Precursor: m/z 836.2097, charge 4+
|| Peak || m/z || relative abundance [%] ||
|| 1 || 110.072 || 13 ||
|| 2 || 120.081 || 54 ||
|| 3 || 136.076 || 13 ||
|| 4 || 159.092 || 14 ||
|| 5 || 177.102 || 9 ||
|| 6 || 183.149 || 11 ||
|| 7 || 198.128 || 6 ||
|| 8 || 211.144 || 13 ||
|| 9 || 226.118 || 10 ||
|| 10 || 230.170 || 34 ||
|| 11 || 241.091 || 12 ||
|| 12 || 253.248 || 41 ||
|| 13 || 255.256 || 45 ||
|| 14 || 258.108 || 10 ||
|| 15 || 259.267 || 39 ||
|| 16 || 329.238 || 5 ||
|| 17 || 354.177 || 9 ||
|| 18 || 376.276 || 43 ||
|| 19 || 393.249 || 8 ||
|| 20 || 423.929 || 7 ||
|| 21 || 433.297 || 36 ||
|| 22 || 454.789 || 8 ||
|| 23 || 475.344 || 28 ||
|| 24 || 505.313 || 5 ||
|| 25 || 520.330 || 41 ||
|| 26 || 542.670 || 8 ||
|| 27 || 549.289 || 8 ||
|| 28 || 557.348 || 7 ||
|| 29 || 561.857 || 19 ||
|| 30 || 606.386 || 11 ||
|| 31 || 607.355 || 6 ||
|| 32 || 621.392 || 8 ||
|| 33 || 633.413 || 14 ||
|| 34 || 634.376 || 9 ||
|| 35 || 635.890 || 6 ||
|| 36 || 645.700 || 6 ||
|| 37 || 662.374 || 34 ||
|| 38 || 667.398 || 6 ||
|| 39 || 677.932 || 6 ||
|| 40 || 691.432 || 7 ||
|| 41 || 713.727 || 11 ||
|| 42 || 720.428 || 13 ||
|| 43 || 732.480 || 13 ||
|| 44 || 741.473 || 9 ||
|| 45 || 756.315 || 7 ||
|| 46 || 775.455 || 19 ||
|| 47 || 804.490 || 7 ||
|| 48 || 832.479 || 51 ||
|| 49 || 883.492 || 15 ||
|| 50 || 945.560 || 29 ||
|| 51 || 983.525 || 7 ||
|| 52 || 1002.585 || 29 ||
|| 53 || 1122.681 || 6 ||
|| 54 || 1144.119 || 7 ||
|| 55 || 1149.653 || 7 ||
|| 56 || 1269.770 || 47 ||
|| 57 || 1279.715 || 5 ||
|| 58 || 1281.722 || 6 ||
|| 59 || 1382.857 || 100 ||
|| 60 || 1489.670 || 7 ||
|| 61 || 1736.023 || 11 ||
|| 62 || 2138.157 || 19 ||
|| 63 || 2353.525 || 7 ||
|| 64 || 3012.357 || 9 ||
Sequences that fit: {"[TMT6plex]-FDGLLGLGFQEISVGNSVPIWYNMVK[TMT6plex]": "secure, 99%"}
Precursor error: +4.8 ppm; Bond coverage: 13 of 25; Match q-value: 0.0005; From protein: Bifunctional AP-4-A phosphorylase/ADP sulfurylase (KIW84_014867, A0A9D5BP74); Residues: 183-208; Order taken from the database: F1-G3, Q10-V18, P19-W21
Assignments: 120.081 [imm. F] | 136.076 [imm. Y] | 159.092 [imm. W] | 230.170 [tag ion] | 376.276 [y1] | 475.344 [y2] | 549.289 [b3] | 606.386 [y3] | 634.376 [a4] | 662.374 [b4] | 720.428 [y4] | 775.455 [b5] | 832.479 [b6] | 883.492 [y5] | 945.560 [b7] | 1002.585 [b8] | 1149.653 [b9] | 1279.715 [y8]

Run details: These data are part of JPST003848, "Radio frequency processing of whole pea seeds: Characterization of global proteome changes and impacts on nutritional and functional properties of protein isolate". Sampled organism(s): Lathyrus oleraceus subsp. oleraceus. Sample conditions: material: seed protein isolate. The proteins had been digested by trypsin. The spectra were recorded on Q Exactive.